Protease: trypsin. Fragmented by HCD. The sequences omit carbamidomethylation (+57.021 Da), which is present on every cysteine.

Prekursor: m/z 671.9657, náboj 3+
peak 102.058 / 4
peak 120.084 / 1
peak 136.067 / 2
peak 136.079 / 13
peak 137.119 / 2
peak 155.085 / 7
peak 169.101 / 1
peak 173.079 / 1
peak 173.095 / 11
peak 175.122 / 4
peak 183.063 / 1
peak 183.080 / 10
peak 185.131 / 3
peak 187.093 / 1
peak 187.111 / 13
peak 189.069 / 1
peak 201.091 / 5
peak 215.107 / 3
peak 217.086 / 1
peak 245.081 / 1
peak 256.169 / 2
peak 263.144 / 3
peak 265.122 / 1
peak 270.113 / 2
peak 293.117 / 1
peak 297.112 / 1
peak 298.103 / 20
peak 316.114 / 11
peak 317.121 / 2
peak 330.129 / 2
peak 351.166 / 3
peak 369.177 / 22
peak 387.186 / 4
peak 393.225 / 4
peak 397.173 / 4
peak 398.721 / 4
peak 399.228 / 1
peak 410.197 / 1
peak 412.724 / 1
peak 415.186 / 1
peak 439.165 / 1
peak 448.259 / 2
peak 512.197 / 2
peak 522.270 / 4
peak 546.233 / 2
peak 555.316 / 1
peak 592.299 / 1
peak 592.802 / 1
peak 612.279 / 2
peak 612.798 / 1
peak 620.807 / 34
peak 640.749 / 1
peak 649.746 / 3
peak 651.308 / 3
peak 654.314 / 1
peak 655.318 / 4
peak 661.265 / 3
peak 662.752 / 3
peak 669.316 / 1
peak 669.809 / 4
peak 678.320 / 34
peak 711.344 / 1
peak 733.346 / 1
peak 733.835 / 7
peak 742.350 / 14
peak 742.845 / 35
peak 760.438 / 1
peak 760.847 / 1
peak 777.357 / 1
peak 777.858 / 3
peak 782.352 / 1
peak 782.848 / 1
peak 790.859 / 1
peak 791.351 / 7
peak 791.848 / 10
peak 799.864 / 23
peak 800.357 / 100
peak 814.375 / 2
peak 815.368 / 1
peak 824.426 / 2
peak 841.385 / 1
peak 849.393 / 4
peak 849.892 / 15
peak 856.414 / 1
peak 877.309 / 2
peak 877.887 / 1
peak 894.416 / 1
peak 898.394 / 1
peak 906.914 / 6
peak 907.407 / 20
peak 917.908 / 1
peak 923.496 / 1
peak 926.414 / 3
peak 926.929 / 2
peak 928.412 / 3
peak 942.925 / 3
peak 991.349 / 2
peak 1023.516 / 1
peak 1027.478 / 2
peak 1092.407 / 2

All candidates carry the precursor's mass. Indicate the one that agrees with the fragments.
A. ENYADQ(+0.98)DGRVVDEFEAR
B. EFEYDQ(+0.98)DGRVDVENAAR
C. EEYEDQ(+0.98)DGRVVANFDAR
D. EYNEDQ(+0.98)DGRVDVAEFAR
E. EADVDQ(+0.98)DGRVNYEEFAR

E, that is, EADVDQ(+0.98)DGRVNYEEFAR. Matched fragment ions of the b and y series: 5 for A, 2 for B, 2 for C, 5 for D and 18 for E.

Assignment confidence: 0.99
Fragment annotation:
ion	m/z
y1	175.122
y3	393.225
y4	522.270
y5	651.308
y6	814.375
y7	928.412
y8	1027.478
y9^2	592.299
y10^2	620.807
y11^2	678.320
y12^2	742.845
y13^2	800.357
y14^2	849.892
y15^2	907.407
y16^2	942.925
b2	201.091
b3	316.114
b4	415.186
y11-H2O^2	669.316
y11-NH3^2	669.809
y12-H2O^2	733.835
y13-H2O^2	791.351
y13-NH3^2	791.848
y14-NH3^2	841.385
y15-H2O^2	898.394
b2-H2O	183.080
b3-H2O	298.103
b4-H2O	397.173
b5-H2O	512.197
a2	173.095
a4	387.186
internal DVD	330.129
Imm-F	120.084
Imm-Y	136.079
y9^2+i	592.802